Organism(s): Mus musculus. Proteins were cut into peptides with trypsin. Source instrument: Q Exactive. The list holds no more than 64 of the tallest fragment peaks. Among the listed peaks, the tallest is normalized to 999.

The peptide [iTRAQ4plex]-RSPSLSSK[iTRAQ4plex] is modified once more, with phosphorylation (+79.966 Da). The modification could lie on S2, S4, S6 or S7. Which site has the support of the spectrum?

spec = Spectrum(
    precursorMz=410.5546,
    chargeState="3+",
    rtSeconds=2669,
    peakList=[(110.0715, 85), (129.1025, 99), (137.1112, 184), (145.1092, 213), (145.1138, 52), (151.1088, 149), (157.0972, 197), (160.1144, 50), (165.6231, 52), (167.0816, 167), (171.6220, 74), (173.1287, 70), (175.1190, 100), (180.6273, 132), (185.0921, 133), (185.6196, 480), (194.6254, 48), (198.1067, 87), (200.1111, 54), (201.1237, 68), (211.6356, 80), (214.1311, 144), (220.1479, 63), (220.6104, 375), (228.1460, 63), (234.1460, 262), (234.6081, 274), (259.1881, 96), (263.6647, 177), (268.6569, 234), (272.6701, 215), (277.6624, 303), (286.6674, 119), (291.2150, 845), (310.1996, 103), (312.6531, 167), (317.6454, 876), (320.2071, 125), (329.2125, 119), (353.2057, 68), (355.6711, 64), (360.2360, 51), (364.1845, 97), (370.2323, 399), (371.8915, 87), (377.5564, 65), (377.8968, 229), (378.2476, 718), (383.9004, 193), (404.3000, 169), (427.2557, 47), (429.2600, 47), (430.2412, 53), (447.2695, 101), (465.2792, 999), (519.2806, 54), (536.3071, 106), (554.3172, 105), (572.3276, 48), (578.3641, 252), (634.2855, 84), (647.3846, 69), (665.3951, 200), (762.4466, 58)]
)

The site is S2, and the peptide is written [iTRAQ4plex]-RS[Phospho]PSLSSK[iTRAQ4plex]. The evidence from b2++ at 234.6081, y5 at 665.3951 and y6 at 762.4466 fits S2 and not S4. What is seen for b2++ at 234.6081, y3 at 465.2792 and y4 at 578.3641 fits S2 and does not fit S6. Putting the modification on S2 matches b2++ at 234.6081, y2 at 378.2476 and y3 at 465.2792; putting it on S7 does not.

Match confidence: 0.99
Peak identities: [(145.1092, "whole tag"), (151.1088, "b1++"), (157.0972, "int PS-CO"), (167.0816, "int PS-H2O"), (173.1287, "int SL-CO"), (185.0921, "int PS"), (185.6196, "b2-H3PO4++"), (201.1237, "int SL"), (234.1460, "b3-H3PO4++"), (234.6081, "b2++"), (277.6624, "b4-H3PO4++"), (291.2150, "y1"), (317.6454, "b4-H2O++"), (360.2360, "y2-H2O"), (370.2323, "b2-H3PO4"), (377.8968, "precursor-H3PO4+++"), (378.2476, "y2"), (447.2695, "y3-H2O"), (465.2792, "y3"), (554.3172, "b4-H3PO4"), (578.3641, "y4"), (634.2855, "b4-H2O"), (647.3846, "y5-H2O"), (665.3951, "y5"), (762.4466, "y6")]